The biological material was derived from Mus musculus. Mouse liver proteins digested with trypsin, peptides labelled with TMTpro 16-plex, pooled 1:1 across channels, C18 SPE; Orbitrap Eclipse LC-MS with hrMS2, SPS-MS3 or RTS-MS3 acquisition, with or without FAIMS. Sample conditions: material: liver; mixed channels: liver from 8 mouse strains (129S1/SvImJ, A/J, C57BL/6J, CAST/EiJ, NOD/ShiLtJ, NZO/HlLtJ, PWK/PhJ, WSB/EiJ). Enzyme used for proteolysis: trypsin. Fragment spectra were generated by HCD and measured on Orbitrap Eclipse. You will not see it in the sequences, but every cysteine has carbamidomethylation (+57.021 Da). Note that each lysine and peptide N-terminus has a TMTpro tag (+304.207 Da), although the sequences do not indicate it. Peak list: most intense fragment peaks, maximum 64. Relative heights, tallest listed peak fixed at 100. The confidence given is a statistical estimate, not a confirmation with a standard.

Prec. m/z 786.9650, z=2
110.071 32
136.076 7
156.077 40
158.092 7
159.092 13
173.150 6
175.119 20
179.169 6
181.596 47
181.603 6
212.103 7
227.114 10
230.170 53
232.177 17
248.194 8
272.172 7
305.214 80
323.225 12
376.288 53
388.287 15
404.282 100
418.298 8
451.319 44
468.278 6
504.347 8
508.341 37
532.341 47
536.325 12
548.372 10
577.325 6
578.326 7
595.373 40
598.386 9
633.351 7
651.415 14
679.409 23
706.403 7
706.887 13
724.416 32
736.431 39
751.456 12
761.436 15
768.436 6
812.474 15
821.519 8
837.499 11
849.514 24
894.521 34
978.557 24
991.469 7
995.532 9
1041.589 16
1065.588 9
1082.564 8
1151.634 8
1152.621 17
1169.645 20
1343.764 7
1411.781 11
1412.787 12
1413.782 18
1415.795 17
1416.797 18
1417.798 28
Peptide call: VQFGIESGK - confident
Calculated mass: 1571.9168 Da
Error: -0.9 ppm
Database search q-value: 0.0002
From protein: Pyruvate kinase PKLR (Pklr, P53657)
Residues: 533-541
Residues the ladder does not order: none
Assigned peaks: 451.319 = y(1) | 508.341 = y(2) | 595.373 = y(3) | 724.416 = y(4) | 837.499 = y(5) | 894.521 = y(6) | 1041.589 = y(7) | 1169.645 = y(8) | 404.282 = b(1) | 532.341 = b(2) | 679.409 = b(3) | 736.431 = b(4) | 849.514 = b(5) | 978.557 = b(6) | 1065.588 = b(7) | 706.403 = y(4)-H2O | 1151.634 = y(8)-H2O | 1152.621 = y(8)-NH3 | 376.288 = a(1) | 504.347 = a(2) | 651.415 = a(3) | 821.519 = a(5) | 305.214 = whole tag